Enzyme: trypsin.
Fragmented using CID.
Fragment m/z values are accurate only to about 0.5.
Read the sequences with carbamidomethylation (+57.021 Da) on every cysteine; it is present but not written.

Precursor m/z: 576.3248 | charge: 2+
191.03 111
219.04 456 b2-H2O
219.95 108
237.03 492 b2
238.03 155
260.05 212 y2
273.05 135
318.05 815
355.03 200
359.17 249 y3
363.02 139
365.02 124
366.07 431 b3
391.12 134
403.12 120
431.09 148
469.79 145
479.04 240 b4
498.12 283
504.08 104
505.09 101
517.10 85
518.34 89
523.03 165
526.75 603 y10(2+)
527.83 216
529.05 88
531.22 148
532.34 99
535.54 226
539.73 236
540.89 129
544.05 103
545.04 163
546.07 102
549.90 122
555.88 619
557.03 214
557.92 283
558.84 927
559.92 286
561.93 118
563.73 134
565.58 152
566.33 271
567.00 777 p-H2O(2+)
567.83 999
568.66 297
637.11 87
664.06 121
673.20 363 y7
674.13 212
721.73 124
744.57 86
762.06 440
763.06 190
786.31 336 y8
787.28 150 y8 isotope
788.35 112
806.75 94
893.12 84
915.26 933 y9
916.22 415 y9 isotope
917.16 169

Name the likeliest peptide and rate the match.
{"VHELGGAEVLK": "almost certain"}

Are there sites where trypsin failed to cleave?
None were missed.

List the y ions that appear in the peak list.
y2, y3, y7, y8, y9 and y10.

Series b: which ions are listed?
b2, b3 and b4.